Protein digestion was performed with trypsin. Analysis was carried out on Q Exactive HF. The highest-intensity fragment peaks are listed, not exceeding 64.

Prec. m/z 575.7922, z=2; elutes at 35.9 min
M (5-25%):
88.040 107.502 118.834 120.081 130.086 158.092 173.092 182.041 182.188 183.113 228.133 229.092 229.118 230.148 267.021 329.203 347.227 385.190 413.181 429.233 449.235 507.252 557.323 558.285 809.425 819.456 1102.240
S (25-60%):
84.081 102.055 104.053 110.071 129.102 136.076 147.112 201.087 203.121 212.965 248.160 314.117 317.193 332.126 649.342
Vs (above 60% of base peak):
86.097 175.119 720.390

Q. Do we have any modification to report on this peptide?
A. No reportable modification.

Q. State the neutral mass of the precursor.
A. Subtract 1.00728 from the m/z and multiply the result by 2: 1149.570 Da.

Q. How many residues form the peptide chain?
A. Residue count: 11.

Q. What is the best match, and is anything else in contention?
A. {"EAMVASLSNTK": "99%"}

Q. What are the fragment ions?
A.
immonium K-NH3	84.081
immonium L/I	86.097
a1	102.055
immonium M	104.053
y1-H2O	129.102
y1-NH3	130.086
y1	147.112
a2	173.092
b2	201.087
y2-H2O	230.148
y2	248.160
b3-H2O	314.117
b3	332.126
b4-H2O	413.181
y4	449.235
y7	720.390
y8	819.456